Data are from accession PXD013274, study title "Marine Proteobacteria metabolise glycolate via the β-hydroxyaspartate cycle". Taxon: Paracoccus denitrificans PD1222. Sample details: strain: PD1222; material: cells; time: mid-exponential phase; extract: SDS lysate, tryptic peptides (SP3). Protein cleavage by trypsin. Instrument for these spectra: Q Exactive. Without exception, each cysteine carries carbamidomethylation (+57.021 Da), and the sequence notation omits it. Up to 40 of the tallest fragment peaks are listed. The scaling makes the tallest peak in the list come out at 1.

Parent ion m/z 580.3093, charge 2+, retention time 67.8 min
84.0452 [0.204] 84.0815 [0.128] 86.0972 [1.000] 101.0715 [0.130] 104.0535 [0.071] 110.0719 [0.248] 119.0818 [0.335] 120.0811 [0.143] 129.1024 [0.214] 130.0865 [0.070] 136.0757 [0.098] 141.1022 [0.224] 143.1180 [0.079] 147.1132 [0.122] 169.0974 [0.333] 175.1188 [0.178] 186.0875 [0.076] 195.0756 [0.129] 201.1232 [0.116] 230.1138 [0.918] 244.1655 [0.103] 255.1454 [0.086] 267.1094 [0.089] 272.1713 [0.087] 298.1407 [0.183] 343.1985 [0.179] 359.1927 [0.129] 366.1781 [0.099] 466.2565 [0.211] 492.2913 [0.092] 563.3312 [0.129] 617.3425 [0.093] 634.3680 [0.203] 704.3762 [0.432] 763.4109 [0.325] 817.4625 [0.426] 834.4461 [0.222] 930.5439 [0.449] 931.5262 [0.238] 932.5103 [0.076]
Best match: LDPAEAAAFVR (0.99)
Explained intensity: 36%; Bonds covered: 7 of 10; Order not shown by the fragments: L1-D2, A8-V10
Marked peaks: 175.1188: y1, 492.2913: y4, 563.3312: y5, 634.3680: y6, 763.4109: y7, 834.4461: y8, 466.2565: y9++, 617.3425: y6-NH3, 201.1232: a2, 298.1407: internal PAE, 84.0452: imm(E-H2O), 86.0972: imm(L/I), 120.0811: imm(F)